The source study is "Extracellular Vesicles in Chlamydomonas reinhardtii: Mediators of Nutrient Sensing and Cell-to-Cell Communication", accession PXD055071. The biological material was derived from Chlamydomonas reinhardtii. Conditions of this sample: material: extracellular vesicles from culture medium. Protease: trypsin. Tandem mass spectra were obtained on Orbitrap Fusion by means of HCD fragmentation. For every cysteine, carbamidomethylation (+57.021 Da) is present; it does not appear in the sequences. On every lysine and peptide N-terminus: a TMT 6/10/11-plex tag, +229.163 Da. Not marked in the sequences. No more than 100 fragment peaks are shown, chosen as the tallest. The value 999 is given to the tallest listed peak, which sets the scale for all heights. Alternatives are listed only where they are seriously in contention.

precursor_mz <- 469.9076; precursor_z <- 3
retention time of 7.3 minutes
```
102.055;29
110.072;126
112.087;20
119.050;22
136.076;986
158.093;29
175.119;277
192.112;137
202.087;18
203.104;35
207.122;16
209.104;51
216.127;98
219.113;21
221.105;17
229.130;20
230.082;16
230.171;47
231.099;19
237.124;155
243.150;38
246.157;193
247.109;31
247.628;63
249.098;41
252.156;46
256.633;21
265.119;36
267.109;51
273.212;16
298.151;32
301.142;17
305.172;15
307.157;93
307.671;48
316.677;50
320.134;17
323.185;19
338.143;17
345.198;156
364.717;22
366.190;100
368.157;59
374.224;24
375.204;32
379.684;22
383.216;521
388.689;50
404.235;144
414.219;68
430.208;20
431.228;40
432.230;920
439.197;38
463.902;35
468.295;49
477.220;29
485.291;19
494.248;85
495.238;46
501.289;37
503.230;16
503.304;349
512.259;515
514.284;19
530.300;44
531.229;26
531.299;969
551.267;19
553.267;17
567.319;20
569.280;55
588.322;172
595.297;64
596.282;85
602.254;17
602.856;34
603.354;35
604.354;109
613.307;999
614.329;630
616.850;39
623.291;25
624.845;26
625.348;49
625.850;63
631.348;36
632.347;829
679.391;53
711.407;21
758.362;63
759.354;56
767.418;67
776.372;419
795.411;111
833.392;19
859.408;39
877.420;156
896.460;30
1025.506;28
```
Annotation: y5 = 613.307, imm(Y) = 136.076, b3 = 531.299, b2 = 432.230, b4 = 632.347, y3 = 383.216, y4 = 512.259, y6 = 776.372, a3 = 503.304, y1 = 175.119, y2 = 246.157, b1 = 345.198, y7 = 877.420, TY-28 internal = 237.124, a2 = 404.235, y3(2+) = 192.112, imm(H) = 110.072, b5 = 795.411, a4 = 604.354, y3-17 = 366.190, y5(2+) = 307.157, y4-18 = 494.248, y5-17 = 596.282, b2-18 = 414.219, a5 = 767.418, y5-18 = 595.297, y4-18(2+) = 247.628, y6-18 = 758.362, TEH internal = 368.157, EH internal = 267.109, HA internal = 209.104, y6(2+) = 388.689, whole tag = 230.171, y4-17 = 495.238, EH-18 internal = 249.098, y7-18 = 859.408, TEHA internal = 439.197, TY internal = 265.119, parent-18(3+) = 463.902, TE-28 internal = 203.104, y5-18(2+) = 298.151, TY-18 internal = 247.109, b6 = 896.460, y1-17 = 158.093, imm(E) = 102.055, b7 = 1025.506, y6-18(2+) = 379.684, y4(2+) = 256.633, y2-17 = 229.130, imm(R-17) = 112.087, y7-18(2+) = 430.208, TE internal = 231.099
Best candidate: DSVTYTEHAR, probability 99%
Elemental formula: C57[13C]4H95N16[15N]O21; Calculated mass: 1406.6993 Da; Precursor neutral mass: 1406.701 Da; Order not shown by the fragments: none